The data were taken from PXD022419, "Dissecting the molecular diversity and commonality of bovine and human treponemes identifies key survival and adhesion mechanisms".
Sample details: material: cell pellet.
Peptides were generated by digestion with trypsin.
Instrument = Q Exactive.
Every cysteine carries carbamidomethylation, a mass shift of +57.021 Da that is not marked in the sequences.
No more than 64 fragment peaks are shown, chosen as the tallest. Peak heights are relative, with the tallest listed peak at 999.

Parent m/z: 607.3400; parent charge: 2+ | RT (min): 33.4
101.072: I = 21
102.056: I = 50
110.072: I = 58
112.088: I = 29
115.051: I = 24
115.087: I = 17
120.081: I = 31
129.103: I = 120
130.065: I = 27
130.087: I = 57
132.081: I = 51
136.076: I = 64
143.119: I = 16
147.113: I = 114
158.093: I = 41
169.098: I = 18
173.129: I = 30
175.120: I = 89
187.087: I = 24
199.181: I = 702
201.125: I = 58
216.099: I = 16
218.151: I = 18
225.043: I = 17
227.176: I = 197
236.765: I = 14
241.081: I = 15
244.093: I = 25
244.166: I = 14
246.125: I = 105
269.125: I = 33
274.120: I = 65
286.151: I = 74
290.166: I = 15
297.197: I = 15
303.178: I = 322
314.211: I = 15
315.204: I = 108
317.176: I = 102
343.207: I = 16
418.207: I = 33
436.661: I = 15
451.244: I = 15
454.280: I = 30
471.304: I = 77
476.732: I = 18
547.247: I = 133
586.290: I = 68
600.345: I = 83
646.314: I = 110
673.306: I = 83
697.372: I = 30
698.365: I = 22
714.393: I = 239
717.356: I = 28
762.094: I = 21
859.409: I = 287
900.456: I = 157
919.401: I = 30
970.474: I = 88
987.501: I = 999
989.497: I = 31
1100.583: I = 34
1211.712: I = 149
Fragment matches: y1 +K = 147.113, y2 +A = 218.151, y3 +P = 315.204, y4 +R = 471.304, y5 +E = 600.345, y6 +N = 714.393, y7 +W = 900.456, y8 +S = 987.501, y9 +I = 1100.583, b2 +LI = 227.176, b3 +S = 314.211, y1-H2O = 129.103, y1-NH3 = 130.087, y2-NH3 = 201.125, y4-NH3 = 454.280, y6-NH3 = 697.372, y8-NH3 = 970.474, a2 = 199.181, PA internal = 169.098, NE-CO internal = 216.099, NE internal = 244.093, SW-CO internal = 246.125, SW internal = 274.120, ER internal = 286.151, immonium E = 102.056, immonium R-NH3 = 112.088
Sequences that fit:
1. LISWNERPAK (confidence 99%)
Mass error: +3.2 ppm
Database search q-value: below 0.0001
Source protein: Transcriptional coactivator p15 (PC4) C-terminal domain-containing protein (FUT82_04540, A0A0B7GTJ1)
Position in protein: 29-38
Precursor neutral mass: 1212.665 Da
Probable co-eluting peptide: ILANTQEEDSAVEDQR (3+, m/z 606.62): y1 = 175.120, y2 = 303.178, y3 = 418.207, y4 = 547.247, y5 = 646.314, y6 = 717.356